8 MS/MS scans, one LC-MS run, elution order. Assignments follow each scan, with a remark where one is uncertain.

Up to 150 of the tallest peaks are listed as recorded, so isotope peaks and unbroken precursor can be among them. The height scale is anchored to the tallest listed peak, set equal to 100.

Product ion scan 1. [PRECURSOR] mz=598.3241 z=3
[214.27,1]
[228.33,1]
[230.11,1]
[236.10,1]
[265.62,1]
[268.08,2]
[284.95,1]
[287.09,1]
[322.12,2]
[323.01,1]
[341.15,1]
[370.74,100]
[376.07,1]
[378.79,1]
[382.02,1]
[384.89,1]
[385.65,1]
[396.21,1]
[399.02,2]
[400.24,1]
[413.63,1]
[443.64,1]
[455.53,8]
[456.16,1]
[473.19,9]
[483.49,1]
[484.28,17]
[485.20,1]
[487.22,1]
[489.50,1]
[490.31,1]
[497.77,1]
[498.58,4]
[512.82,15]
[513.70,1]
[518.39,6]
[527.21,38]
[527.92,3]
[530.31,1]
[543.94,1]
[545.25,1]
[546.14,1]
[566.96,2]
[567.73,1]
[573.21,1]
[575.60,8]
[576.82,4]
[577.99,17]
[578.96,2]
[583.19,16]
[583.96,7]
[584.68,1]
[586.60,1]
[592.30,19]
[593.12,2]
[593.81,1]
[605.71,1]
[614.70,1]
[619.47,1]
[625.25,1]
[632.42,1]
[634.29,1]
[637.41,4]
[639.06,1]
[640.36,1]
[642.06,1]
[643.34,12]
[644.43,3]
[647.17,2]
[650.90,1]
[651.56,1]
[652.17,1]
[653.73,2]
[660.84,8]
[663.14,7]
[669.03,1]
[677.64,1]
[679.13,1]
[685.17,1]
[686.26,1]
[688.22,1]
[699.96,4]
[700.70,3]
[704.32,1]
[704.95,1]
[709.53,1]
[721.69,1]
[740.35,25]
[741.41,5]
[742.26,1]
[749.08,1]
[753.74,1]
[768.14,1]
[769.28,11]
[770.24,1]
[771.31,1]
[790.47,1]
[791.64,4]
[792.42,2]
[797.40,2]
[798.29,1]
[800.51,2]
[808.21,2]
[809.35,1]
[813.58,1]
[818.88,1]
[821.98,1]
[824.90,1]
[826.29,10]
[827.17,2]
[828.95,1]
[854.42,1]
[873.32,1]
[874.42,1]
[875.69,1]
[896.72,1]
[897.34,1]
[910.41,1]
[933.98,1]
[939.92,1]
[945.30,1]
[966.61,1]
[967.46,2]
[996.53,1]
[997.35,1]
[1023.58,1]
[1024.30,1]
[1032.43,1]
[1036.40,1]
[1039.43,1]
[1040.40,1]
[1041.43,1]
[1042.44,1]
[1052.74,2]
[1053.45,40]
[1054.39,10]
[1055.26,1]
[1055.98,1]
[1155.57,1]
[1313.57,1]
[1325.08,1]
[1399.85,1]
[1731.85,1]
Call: (+229.16)-GP(+15.99)SGPQGP(+15.99)GGPP(+15.99)GPK(+229.16) [low]; or (+229.16)-GPSGP(+15.99)QGP(+15.99)GGPP(+15.99)GPK(+229.16) [very low]
These differ only in where the modification sits.
Assignments (first sequence):
473.19 y2
643.34 y4
322.12 y4^2
740.35 y5
370.74 y5^2
399.02 y6^2
967.46 y8
484.28 y8^2
512.82 y9^2
769.28 b6
826.29 b7
498.58 b9^2
1053.45 b10
527.21 b10^2
575.60 b11^2
660.84 b13^2
518.39 b10-H2O^2
592.30 p-H2O^3
644.43 y4 iso1
741.41 y5 iso1
770.24 b6 iso1
827.17 b7 iso1
1054.39 b10 iso1

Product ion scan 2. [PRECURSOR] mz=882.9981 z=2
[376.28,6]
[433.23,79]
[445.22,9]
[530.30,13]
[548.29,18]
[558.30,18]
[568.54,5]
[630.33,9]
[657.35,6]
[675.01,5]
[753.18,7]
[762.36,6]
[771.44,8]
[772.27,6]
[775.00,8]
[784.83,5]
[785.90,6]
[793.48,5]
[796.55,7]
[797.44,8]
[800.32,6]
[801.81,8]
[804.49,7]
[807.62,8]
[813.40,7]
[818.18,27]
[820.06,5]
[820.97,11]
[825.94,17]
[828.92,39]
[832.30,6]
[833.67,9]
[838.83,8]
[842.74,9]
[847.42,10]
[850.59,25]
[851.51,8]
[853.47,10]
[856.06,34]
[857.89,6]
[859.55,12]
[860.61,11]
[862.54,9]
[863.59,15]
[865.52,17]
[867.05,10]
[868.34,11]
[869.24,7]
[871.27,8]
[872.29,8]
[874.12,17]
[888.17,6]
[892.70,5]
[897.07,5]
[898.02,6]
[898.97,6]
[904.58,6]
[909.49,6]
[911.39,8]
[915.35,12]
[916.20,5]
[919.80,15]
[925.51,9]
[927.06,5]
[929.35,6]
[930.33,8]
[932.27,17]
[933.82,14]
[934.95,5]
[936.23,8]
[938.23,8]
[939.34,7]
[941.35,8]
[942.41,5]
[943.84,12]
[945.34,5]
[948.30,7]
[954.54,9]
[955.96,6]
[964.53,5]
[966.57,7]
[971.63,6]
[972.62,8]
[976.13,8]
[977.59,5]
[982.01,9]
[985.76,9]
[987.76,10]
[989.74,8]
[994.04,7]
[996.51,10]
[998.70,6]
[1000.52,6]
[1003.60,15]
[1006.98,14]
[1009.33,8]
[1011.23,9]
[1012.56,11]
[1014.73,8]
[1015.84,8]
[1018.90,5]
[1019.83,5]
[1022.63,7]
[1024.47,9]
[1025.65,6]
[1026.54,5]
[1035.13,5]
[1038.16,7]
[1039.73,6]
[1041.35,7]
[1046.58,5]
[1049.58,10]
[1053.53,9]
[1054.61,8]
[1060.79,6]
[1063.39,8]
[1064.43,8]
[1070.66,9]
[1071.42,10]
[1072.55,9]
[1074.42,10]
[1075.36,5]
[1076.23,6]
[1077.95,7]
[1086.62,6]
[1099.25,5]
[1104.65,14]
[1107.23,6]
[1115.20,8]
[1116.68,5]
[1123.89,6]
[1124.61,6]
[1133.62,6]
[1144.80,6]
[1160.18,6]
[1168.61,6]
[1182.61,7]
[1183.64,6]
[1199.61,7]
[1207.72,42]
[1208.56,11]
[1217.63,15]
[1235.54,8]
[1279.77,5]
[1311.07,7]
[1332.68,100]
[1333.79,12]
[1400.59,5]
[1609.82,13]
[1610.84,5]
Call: (+229.16)-AGSLPNYATIN(+0.98)GK(+229.16) [high]
Taxon: Homo sapiens
Stretches of unproven order: A1-S3, P5-N6, Y7-A8
Assignments:
376.28 y1
433.23 y2
548.29 y3
762.36 y5
996.51 y7
1207.72 y9
445.22 b3
558.30 b4
1003.60 b8
1104.65 b9
1217.63 b10
1332.68 b11
915.35 b7-NH3
1086.62 b9-H2O
1199.61 b10-H2O
530.30 a4 or y3-H2O
874.12 p-H2O^2
916.20 b7-NH3 iso1
1208.56 y9 iso1
1333.79 b11 iso1

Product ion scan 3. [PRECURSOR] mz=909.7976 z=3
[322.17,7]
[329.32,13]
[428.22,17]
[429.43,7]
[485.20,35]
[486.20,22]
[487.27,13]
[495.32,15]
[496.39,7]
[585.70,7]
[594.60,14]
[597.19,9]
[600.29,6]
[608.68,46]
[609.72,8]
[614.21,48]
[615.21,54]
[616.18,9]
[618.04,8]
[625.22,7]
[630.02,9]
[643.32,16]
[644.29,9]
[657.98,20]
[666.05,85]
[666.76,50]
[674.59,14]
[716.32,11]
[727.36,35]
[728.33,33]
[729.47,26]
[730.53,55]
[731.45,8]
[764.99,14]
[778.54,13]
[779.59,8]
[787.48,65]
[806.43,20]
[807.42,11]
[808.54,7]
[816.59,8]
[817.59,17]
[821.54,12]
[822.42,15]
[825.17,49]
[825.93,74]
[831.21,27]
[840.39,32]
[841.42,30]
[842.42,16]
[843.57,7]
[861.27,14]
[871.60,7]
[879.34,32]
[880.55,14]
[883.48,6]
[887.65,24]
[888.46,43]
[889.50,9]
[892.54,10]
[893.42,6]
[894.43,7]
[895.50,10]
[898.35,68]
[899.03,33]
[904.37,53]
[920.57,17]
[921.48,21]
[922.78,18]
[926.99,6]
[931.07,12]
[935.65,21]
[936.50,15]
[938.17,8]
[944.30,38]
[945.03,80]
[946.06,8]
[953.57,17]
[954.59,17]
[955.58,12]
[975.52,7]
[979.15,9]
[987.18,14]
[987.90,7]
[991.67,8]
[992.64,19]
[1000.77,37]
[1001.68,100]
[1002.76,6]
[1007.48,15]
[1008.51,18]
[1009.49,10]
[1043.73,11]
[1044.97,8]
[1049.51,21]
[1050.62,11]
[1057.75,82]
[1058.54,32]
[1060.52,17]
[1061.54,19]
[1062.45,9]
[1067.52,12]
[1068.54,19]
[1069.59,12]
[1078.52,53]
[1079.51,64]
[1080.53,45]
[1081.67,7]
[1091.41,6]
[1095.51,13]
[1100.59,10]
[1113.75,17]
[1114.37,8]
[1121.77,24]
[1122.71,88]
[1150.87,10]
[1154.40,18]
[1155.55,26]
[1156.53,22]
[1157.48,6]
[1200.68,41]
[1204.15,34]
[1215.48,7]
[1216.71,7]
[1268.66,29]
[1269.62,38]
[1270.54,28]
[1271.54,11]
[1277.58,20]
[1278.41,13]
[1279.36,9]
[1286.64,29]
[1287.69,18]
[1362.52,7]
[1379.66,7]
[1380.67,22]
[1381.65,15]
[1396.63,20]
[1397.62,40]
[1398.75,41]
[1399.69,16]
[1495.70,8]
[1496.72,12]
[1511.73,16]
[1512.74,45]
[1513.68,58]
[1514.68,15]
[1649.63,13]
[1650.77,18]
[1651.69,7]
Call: (+229.16)-VVTNYNSAHDQ(+0.98)NSNLLIEYFR [low]; or (+229.16)-VVTNYNSAHDQN(+0.98)SNLLIEYFR [very low]
These differ only in where the modification sits.
Assignments (first sequence):
322.17 y2
485.20 y3
614.21 y4
727.36 y5
840.39 y6
953.57 y7
1067.52 y8
1154.40 y9
1268.66 y10
1397.62 y11
1512.74 y12
1649.63 y13
825.17 y13^2
904.37 y15^2
1150.87 y19^2
329.32 b1
428.22 b2
643.32 b4
806.43 b5
920.57 b6
1007.48 b7
1078.52 b8
1215.48 b9
666.05 b10^2
730.53 b11^2
787.48 b12^2
831.21 b13^2
944.30 b15^2
1000.77 b16^2
1057.75 b17^2
1379.66 y11-H2O
625.22 b4-H2O
1060.52 b8-H2O
1061.54 b8-NH3
644.29 b4 iso1
807.42 b5 iso1
1062.45 b8-NH3 iso1
1398.75 y11 iso1

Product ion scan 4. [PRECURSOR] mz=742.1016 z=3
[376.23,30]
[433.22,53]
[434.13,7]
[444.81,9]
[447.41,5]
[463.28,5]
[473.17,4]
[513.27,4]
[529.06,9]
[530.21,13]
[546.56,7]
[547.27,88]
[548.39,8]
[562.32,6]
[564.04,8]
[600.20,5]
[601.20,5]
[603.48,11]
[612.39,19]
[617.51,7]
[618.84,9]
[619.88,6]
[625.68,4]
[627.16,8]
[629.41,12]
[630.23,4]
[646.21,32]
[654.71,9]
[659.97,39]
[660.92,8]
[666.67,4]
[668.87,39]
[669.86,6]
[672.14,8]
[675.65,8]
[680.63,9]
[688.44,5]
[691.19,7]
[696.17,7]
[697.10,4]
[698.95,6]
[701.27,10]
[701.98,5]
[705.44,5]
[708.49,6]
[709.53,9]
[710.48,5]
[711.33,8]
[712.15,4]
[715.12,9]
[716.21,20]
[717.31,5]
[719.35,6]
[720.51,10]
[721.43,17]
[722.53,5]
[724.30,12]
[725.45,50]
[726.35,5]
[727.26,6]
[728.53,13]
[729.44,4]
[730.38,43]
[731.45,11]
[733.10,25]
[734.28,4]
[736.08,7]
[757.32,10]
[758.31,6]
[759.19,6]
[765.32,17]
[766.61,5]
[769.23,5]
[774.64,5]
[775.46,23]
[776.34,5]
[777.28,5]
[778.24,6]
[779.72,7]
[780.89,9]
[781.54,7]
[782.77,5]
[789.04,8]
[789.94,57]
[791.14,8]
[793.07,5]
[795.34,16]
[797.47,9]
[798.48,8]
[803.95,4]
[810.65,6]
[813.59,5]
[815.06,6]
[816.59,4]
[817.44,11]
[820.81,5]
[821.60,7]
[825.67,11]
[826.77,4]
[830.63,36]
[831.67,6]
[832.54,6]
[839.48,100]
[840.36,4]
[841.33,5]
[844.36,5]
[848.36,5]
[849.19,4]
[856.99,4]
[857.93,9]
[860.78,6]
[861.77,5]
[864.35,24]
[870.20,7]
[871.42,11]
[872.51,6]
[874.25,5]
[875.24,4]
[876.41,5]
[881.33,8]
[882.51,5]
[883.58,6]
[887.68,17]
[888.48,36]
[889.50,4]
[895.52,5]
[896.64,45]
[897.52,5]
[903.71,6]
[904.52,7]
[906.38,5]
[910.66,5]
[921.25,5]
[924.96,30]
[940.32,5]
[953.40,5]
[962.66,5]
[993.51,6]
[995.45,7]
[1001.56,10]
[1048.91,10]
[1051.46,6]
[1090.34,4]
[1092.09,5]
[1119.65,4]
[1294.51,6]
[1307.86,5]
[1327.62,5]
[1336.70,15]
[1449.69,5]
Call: DRLPLAVVGSNTIIEVNGK(+229.16) [high]
Taxon: Homo sapiens
Stretches of unproven order: D1-V7, G9-T12
Assignments:
376.23 y1
433.22 y2
547.27 y3
646.21 y4
775.46 y5
888.48 y6
444.81 y6^2
1001.56 y7
730.38 y12^2
765.32 b7
864.35 b8
612.39 b12^2
1336.70 b13
668.87 b13^2
1449.69 b14
725.45 b14^2
789.94 b15^2
839.48 b16^2
896.64 b17^2
924.96 b18^2
530.21 y3-NH3
871.42 y6-NH3
721.43 y12-H2O^2
603.48 b12-H2O^2
659.97 b13-H2O^2
780.89 b15-H2O^2
830.63 b16-H2O^2
887.68 b17-H2O^2
434.13 y2 iso1
548.39 y3 iso1
776.34 y5 iso1
872.51 y6-NH3 iso1
889.50 y6 iso1

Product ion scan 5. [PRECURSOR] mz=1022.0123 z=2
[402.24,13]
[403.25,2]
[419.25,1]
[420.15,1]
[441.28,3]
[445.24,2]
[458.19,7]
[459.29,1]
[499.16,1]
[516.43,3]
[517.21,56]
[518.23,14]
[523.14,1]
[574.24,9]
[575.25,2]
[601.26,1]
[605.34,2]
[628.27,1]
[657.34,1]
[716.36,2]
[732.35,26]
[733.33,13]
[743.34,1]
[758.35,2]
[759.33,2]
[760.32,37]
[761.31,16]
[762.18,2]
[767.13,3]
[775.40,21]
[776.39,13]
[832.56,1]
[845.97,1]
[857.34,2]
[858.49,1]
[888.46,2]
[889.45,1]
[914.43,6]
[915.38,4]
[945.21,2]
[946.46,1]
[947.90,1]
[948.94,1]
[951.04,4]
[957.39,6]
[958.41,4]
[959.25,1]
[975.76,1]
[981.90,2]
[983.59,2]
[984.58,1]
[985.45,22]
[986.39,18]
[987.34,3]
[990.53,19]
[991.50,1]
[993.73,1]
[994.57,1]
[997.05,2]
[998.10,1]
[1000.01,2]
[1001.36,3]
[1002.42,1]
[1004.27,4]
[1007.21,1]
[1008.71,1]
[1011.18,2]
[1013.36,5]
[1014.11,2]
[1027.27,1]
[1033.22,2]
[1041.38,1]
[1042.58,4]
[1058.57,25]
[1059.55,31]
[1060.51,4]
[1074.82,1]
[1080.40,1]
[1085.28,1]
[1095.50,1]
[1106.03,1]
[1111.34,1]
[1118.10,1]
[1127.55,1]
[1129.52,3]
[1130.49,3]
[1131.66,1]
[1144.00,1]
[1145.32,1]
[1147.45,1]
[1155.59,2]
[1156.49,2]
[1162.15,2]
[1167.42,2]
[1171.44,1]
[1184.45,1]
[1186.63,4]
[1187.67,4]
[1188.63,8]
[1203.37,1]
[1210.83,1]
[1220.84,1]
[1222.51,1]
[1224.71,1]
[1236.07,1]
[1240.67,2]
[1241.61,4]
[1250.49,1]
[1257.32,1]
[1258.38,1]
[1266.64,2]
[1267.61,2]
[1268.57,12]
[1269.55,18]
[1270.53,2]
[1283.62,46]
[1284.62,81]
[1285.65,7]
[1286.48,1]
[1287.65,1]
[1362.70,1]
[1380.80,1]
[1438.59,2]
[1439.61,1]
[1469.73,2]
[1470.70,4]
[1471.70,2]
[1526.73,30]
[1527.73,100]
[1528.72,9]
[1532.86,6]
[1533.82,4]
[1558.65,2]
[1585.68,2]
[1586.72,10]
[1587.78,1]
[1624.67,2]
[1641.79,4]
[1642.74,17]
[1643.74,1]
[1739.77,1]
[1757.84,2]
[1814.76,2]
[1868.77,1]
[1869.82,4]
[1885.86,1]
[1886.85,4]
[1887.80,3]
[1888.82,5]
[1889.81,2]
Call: (+229.16)-GDDGWPGAP(+15.99)GLP(+15.99)GFP(+15.99)GLR [medium]
Assignments:
458.19 y4
775.40 y7
1058.57 y10
1129.52 y11
1186.63 y12
1283.62 y13
1526.73 y15
1641.79 y16
402.24 b2
517.21 b3
574.24 b4
760.32 b5
914.43 b7
985.45 b8
1155.59 b10
1268.57 b11
1585.68 b14
441.28 y4-NH3
758.35 y7-NH3
732.35 a5
957.39 a8
1240.67 a11
403.25 b2 iso1
459.29 y4 iso1
518.23 b3 iso1
575.25 b4 iso1
761.31 b5 iso1
776.39 y7 iso1
915.38 b7 iso1
1130.49 y11 iso1

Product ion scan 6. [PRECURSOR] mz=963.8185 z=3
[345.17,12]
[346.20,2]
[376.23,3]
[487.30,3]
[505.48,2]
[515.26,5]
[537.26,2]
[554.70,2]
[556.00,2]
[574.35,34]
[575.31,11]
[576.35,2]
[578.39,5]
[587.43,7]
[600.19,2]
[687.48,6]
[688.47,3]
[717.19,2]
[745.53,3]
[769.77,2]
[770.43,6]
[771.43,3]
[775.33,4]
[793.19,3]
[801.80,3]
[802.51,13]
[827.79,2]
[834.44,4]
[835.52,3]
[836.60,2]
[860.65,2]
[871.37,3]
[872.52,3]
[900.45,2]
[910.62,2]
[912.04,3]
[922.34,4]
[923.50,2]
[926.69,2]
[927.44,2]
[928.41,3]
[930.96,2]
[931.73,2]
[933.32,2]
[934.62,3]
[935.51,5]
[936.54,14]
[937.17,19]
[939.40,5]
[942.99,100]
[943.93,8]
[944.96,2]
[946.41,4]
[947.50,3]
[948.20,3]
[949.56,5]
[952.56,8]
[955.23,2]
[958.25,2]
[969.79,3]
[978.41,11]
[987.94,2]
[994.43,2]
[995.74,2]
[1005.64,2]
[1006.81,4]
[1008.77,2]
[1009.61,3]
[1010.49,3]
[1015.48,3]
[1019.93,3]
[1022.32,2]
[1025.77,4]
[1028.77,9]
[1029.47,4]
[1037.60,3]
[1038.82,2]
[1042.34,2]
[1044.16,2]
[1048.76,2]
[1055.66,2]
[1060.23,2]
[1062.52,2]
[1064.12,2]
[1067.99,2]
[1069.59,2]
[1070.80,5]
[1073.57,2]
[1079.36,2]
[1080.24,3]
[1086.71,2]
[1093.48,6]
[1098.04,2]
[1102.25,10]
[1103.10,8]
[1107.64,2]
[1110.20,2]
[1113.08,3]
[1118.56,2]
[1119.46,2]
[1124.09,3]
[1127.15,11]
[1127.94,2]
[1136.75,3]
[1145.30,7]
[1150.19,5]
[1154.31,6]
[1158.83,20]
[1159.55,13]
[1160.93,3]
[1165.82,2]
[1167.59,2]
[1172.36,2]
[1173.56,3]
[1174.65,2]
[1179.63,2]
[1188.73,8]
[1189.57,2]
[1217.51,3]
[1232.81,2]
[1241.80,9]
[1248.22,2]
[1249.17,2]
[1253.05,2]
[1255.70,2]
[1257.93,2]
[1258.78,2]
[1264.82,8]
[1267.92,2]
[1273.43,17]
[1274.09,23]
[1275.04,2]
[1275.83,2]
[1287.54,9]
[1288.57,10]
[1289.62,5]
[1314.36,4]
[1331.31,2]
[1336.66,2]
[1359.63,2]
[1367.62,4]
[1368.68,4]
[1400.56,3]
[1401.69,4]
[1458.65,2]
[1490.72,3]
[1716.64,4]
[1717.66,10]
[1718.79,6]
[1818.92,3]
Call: (+229.16)-N(+0.98)GLPYFSYDLGSGDTHTM(+15.99)IPTK(+229.16) [high]
Taxon: Homo sapiens
Stretches of unproven order: G2-L3, P4-Y5, G11-G13, T15-H16, P20-T21
Assignments:
376.23 y1
574.35 y3
687.48 y4
834.44 y5
935.51 y6
1173.56 y8
1288.57 y9
1717.66 y14
1273.43 y21^2
345.17 b1
515.26 b3
775.33 b5
922.34 b6
1009.61 b7
1287.54 b9
1400.56 b10
1716.64 b14
978.41 b16^2
1028.77 b17^2
1102.25 b18^2
1158.83 b19^2
487.30 a3
575.31 y3 iso1
688.47 y4 iso1
835.52 y5 iso1
923.50 b6 iso1
1174.65 y8 iso1
1289.62 y9 iso1
1718.79 y14 iso1

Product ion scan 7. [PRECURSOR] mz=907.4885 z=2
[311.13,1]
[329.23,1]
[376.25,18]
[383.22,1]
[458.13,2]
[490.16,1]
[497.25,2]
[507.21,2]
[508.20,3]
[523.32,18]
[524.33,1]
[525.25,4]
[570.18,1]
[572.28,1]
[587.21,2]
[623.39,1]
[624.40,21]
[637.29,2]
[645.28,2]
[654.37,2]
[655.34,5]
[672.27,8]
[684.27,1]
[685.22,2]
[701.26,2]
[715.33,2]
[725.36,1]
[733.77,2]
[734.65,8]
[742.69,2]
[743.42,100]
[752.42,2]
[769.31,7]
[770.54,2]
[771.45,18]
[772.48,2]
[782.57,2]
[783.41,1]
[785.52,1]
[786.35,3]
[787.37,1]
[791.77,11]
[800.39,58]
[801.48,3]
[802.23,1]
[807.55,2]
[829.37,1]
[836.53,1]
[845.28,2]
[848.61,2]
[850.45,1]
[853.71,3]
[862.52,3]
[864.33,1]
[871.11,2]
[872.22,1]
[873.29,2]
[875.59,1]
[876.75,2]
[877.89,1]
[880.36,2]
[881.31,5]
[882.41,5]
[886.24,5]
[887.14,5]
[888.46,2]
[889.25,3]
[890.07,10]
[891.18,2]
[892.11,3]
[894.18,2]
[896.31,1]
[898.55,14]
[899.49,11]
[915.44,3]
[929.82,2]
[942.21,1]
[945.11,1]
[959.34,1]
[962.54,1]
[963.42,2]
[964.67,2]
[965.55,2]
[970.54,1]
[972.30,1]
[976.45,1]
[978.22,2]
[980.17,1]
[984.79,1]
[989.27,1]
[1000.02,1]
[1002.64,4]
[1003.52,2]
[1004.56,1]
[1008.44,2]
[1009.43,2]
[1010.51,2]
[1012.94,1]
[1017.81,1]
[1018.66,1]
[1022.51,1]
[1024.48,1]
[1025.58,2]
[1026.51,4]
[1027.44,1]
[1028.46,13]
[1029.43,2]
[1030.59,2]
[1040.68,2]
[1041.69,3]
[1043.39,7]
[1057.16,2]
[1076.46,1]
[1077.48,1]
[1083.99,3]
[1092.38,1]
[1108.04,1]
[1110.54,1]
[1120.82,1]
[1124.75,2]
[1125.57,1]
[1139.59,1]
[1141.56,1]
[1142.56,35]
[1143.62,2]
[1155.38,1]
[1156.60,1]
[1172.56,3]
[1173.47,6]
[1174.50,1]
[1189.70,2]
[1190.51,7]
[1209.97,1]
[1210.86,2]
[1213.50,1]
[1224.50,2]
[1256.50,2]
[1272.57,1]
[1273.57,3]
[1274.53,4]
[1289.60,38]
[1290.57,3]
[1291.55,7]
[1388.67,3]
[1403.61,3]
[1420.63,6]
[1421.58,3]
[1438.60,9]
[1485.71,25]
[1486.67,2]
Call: TLNPVFNEQFTFK(+229.16) [high]
Taxon: Homo sapiens
Stretches of unproven order: T1-L2
Assignments:
376.25 y1
523.32 y2
624.40 y3
771.45 y4
899.49 y5
1028.46 y6
1142.56 y7
1289.60 y8
645.28 y8^2
1388.67 y9
1485.71 y10
743.42 y10^2
800.39 y11^2
525.25 b5
672.27 b6
786.35 b7
915.44 b8
1043.39 b9
1190.51 b10
1291.55 b11
1438.60 b12
508.20 b5-NH3
654.37 b6-H2O
655.34 b6-NH3
769.31 b7-NH3
1026.51 b9-NH3
1172.56 b10-H2O
1173.47 b10-NH3
1273.57 b11-H2O
1274.53 b11-NH3
1420.63 b12-H2O
898.55 p-H2O^2
524.33 y2 iso1
772.48 y4 iso1
787.37 b7 iso1
1027.44 b9-NH3 iso1
1029.43 y6 iso1
1143.62 y7 iso1
1174.50 b10-NH3 iso1
1290.57 y8 iso1
1486.67 y10 iso1

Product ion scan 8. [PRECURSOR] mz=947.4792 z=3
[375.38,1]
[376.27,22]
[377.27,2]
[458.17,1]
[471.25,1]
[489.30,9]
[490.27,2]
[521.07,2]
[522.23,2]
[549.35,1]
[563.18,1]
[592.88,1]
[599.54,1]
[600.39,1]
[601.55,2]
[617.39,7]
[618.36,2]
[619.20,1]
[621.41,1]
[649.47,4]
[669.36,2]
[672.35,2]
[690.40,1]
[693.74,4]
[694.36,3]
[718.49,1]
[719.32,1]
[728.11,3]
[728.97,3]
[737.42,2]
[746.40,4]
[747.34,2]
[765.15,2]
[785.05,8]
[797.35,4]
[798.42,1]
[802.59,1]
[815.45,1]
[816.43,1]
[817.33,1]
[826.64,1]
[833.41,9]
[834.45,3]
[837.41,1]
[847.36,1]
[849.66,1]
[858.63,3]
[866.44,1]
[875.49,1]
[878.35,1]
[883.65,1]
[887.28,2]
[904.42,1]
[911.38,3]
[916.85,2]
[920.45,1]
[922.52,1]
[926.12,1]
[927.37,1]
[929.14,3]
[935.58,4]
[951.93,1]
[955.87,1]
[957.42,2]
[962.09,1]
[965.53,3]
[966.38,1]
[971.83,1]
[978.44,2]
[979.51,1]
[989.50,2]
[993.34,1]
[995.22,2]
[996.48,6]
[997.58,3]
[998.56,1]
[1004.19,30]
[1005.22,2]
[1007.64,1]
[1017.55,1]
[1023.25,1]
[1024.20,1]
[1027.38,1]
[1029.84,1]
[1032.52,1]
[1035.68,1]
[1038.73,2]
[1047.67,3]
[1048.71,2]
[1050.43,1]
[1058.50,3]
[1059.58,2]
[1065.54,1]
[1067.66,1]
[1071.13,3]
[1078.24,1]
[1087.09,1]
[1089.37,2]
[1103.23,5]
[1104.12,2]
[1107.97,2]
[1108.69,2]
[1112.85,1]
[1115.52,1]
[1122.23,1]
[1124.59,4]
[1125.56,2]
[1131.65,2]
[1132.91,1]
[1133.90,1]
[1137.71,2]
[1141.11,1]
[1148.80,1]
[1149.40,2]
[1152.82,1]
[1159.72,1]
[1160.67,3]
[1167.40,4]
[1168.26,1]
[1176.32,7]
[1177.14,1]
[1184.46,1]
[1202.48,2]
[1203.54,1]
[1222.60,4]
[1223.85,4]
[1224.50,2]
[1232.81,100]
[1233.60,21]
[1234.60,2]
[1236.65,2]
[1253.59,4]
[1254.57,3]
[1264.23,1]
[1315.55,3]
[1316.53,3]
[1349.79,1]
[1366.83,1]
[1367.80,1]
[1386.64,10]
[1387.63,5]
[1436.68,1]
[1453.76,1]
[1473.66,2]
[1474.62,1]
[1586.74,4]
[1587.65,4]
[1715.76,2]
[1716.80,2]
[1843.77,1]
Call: (+229.16)-YEFGAC(+57.02)TGSLASLEQYSEQLK(+229.16) selected as M+1 [fairly high]
Taxon: Homo sapiens
Stretches of unproven order: Y1-E2, F3-A5, C6-T7, G8-L10
Assignments:
376.27 y1
489.30 y2
617.39 y3
746.40 y4
833.41 y5
996.48 y6
1124.59 y7
1253.59 y8
522.23 b2
797.35 b5
1058.50 b7
1315.55 b10
1386.64 b11
693.74 b11^2
1473.66 b12
1586.74 b13
1715.76 b14
1004.19 b16^2
1047.67 b17^2
1232.81 b20^2
785.05 b13-H2O^2
377.27 y1 iso1
490.27 y2 iso1
618.36 y3 iso1
747.34 y4 iso1
798.42 b5 iso1
834.45 y5 iso1
997.58 y6 iso1
1059.58 b7 iso1
1125.56 y7 iso1
1254.57 y8 iso1
1316.53 b10 iso1
1387.63 b11 iso1
1474.62 b12 iso1
1587.65 b13 iso1
1716.80 b14 iso1

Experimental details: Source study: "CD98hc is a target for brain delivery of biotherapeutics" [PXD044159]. Organism of origin: Homo sapiens. Digestion was done with trypsin. The instrument was Orbitrap Fusion, and the fragmentation method was CID. Expect fragment mass errors of up to 0.5 m/z.